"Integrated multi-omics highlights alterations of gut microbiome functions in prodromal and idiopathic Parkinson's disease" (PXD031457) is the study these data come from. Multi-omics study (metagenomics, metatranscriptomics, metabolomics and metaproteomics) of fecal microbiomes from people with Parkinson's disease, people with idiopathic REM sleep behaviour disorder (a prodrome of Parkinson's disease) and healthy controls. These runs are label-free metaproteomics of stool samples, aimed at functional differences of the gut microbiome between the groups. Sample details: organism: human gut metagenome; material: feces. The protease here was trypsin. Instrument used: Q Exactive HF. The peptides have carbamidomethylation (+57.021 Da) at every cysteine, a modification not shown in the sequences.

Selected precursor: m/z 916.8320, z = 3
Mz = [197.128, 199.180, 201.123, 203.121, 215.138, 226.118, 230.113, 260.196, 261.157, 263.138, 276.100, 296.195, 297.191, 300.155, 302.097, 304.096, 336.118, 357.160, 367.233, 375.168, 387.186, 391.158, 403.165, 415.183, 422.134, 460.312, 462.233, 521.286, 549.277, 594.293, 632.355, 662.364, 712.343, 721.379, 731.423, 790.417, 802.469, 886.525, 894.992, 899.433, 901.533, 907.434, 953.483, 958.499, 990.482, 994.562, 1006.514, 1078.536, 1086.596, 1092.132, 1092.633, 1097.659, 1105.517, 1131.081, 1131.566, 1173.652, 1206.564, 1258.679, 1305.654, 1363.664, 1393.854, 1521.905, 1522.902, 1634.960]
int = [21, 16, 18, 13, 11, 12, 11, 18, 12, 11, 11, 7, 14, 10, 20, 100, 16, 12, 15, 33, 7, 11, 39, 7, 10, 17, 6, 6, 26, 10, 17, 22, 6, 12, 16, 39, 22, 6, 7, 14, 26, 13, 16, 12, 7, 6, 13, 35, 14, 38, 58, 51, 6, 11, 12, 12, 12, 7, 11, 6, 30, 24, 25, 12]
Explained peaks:
m/z 260.196: y2
m/z 460.312: y4
m/z 632.355: y6
m/z 731.423: y7
m/z 802.469: y8
m/z 901.533: y9
m/z 1097.659: y11
m/z 1393.854: y14
m/z 1521.905: y16
m/z 1634.960: y17
m/z 886.525: y18++
m/z 1092.132: y22++
m/z 1173.652: y23++
m/z 304.096: b3
m/z 403.165: b4
m/z 276.100: a3
m/z 375.168: a4
m/z 226.118: internal-GAP
m/z 296.195: internal-PVV
m/z 297.191: internal-PAK
m/z 367.233: internal-PVVA
m/z 549.277: internal-PVSQH
m/z 662.364: internal-PVSQHI
m/z 1092.633: y22++ isotope
m/z 1522.902: y16 isotope
Shortlist: {"GDMVYPVSQHIGAPAKPVVAVGDTVLK": "99%"}
Modifications: none | Formula: C124H202N32O36S | Monoisotopic mass: 2747.4680 Da | Mass error: +2.2 ppm | Share of listed intensity explained: 57% | Backbone bonds with an ion: 14 of 26 | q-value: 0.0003